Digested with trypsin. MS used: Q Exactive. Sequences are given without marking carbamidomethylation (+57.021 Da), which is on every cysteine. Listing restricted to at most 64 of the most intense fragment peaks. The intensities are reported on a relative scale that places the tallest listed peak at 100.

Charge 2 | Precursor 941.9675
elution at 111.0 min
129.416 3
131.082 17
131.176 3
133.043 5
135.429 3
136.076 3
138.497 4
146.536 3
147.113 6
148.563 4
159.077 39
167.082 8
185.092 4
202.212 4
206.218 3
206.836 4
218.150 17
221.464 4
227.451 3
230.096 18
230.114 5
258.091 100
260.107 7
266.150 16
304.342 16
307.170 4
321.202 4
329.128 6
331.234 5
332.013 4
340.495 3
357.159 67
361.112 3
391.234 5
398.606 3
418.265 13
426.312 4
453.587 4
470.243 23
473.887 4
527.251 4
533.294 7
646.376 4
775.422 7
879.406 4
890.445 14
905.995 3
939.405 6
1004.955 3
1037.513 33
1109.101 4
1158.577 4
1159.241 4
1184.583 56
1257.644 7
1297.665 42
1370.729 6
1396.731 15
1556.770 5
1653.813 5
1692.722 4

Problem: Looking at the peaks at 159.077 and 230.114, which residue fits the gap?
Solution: For a gap of 71.037, the match is alanine (A), with residue mass 71.037.

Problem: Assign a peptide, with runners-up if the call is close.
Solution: SAAPCVLFFDELDSIAK
Confidence: very high, 99%
Alternatives: -

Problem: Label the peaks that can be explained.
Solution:
ion	m/z
y1	147.11
y2	218.15
y3	331.23
y4	418.27
y5	533.29
y6	646.38
y7	775.42
y8	890.45
y9	1037.51
y10	1184.58
y11	1297.67
y12	1396.73
y13	1556.77
y14	1653.81
b2	159.08
b3	230.11
a2	131.08
PC-CO internal	230.10
PC internal	258.09
CV internal	260.11
APC internal	329.13
PCV internal	357.16
PCVL internal	470.24
C(cam) immonium	133.04

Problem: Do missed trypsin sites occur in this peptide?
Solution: Zero.

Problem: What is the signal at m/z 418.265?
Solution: m/z 418.265: y4, the last 4 residues (SIAK), charge 1+.

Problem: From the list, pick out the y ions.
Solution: y1, y2, y3, y4, y5, y6, y7, y8, y9, y10, y11, y12, y13 and y14.

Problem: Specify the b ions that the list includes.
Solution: b2 and b3.